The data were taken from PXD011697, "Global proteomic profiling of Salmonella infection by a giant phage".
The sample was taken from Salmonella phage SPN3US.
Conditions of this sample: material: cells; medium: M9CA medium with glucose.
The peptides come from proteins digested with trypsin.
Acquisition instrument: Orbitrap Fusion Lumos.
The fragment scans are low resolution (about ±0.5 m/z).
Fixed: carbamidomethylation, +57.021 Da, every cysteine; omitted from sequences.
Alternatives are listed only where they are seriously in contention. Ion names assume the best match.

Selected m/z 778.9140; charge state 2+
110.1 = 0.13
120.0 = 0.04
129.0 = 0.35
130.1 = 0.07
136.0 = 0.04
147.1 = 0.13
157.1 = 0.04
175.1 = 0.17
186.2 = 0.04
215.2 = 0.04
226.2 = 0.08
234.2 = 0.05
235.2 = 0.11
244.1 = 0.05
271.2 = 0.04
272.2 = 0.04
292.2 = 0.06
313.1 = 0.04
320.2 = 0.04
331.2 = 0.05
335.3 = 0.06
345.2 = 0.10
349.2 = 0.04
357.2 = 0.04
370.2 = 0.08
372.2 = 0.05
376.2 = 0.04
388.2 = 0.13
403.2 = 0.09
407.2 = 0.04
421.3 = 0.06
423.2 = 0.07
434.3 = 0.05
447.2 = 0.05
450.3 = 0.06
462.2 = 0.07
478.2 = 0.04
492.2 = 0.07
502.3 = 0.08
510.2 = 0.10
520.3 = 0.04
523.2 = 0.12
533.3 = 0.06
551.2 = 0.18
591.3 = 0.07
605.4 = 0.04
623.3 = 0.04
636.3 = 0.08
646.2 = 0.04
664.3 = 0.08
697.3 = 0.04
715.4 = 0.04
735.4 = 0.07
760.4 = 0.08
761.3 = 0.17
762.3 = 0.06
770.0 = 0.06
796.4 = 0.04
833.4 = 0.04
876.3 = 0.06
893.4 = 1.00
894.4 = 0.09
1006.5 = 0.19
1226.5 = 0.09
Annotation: 175.1 = y1, 697.3 = y6, 796.4 = y7, 893.4 = y8, 447.2 = y8^2+, 1006.5 = y9, 1226.5 = y11, 735.4 = y13^2+, 331.2 = b3, 388.2 = b4, 551.2 = b5, 664.3 = b6, 761.3 = b7, 157.1 = y1-18, 876.3 = y8-17, 313.1 = b3-18, 370.2 = b4-18, 533.3 = b5-18, 646.2 = b6-18, 523.2 = a5, 636.3 = a6, 770.0 = prec-18^2+, 110.1 = Imm-H, 136.0 = Imm-Y, 762.3 = b7 isotope, 894.4 = y8 isotope
Peptide: SDKGYIPVSGHLQR
Conf.: 99%
Elemental formula: C68H109N21O21; Calculated mass: 1555.8107 Da; Precursor mass error: +1.8 ppm; Bonds covered: 8 of 13; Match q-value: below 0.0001; Precursor neutral mass: 1555.813 Da; Order taken from the database: D2-K3, S9-Q13